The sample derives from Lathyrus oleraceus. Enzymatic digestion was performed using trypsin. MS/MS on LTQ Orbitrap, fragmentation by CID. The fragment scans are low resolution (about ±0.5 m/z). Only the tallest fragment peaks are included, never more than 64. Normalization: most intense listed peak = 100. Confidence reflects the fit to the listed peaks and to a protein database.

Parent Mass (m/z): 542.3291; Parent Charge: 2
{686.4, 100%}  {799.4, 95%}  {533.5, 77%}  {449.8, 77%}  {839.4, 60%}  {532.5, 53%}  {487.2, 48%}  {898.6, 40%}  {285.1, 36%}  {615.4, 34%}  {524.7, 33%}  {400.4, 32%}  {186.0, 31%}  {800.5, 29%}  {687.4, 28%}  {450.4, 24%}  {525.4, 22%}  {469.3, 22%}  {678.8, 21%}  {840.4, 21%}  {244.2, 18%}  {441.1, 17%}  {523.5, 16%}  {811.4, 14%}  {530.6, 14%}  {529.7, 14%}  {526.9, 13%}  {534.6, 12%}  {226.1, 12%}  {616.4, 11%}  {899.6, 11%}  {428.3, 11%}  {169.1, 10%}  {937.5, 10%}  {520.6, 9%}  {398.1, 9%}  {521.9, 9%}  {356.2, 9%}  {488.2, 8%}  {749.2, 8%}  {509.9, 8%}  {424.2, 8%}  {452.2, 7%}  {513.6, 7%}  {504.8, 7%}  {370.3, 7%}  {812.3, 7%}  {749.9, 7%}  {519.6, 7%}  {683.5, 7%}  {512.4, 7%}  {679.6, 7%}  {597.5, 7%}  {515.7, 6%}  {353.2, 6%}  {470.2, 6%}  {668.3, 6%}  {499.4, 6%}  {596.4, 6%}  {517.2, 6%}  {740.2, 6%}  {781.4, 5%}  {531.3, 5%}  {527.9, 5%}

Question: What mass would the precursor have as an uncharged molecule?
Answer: Taking the proton mass 1.00728 off the m/z and then multiplying by 2 gives 1082.644 Da.

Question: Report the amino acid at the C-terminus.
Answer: It is lysine (K).

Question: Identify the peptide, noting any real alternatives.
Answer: GQVIAKPGSVK, 0.99

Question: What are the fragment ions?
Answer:
b2-NH3 169.1
b2 186.0
y5 2+ 244.2
b3 285.1
a4 370.3
b4 398.1
y8 2+ 400.4
y9 2+ 449.8
b5-NH3 452.2
b5 469.3
y5 487.2
y5 isotope 488.2
y10-H2O 2+ 504.8
precursor-H2O 2+ 533.5
y6 615.4
y6 isotope 616.4
y7-H2O 668.3
y7 686.4
y7 isotope 687.4
y8-H2O 781.4
y8 799.4
y8 isotope 800.5
y9 898.6
y9 isotope 899.6
b10 937.5